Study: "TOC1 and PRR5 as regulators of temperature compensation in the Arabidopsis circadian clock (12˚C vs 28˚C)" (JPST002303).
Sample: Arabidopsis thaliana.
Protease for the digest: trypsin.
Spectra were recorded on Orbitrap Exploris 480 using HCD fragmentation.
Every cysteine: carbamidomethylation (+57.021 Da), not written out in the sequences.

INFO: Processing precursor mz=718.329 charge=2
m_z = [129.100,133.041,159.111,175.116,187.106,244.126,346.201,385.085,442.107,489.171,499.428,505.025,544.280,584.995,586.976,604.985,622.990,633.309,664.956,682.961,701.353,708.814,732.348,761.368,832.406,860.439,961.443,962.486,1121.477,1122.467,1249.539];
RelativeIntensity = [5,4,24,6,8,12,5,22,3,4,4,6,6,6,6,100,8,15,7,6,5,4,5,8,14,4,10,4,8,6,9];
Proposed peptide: SVGACEAQSAEGAAK
Certainty: 0.99
Lower-ranked matches: -
Mods: only the fixed ones; Calculated mass: 1434.6409 Da; Cleavages seen: 8 of 14; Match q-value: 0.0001; Observed mass: 1434.643 Da
Identified fragments: 346.20 [y4], 633.31 [y7], 761.37 [y8], 832.41 [y9], 961.44 [y10], 1121.48 [y11], 1249.54 [y13], 187.11 [b2], 244.13 [b3], 129.10 [y1-H2O], 159.11 [a2], 489.17 [CEAQ internal], 133.04 [C(cam) immonium]